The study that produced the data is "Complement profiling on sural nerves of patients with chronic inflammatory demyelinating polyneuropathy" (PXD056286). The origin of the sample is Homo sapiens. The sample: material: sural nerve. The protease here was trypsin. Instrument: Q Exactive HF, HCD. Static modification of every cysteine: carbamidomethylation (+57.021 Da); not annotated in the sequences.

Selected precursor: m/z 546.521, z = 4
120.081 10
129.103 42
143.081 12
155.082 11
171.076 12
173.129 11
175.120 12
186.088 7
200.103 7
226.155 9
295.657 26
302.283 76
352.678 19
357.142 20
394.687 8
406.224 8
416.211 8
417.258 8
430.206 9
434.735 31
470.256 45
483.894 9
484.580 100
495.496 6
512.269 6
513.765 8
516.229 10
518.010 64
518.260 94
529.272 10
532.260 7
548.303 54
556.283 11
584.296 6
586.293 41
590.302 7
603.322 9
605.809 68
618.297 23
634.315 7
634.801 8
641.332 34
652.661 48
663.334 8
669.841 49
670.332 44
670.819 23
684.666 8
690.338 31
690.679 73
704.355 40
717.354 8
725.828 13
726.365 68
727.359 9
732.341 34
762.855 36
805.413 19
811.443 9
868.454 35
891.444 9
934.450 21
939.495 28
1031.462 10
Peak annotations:
y1+ +R: 175.120
y5+: 529.272
y6+ +G: 586.293
y8+ +PK: 811.443
y8++: 406.224
y9+ +G: 868.454
y9++: 434.735
y10+ +A: 939.495
y10++: 470.256
y12++ +GV: 548.303
y13++ +D: 605.809
y14++ +A: 641.332
y15++ +G: 669.841
y16++ +P[Oxidation]: 726.365
y16+++: 484.580
y21+++: 652.661
y22+++ +P[Oxidation]: 690.338
y22++++: 518.010
y23++++ +G: 532.260
b8+: 732.341
y16-H2O++: 717.354
a3+: 200.103
GP[Oxidation]-CO internal: 143.081
GP internal: 155.082
GP[Oxidation] internal: 171.076
PK internal: 226.155
P[Oxidation]GAD internal: 357.142
P[Oxidation]GSRGF internal: 618.297
immonium F: 120.081
y22++++ 13C: 518.260
Best match: GGP[Oxidation]GSRGFP[Oxidation]GADGVAGPKGPAGER
How sure: 80%
Also possible: other - 20%
Neutral mass: 2182.055 Da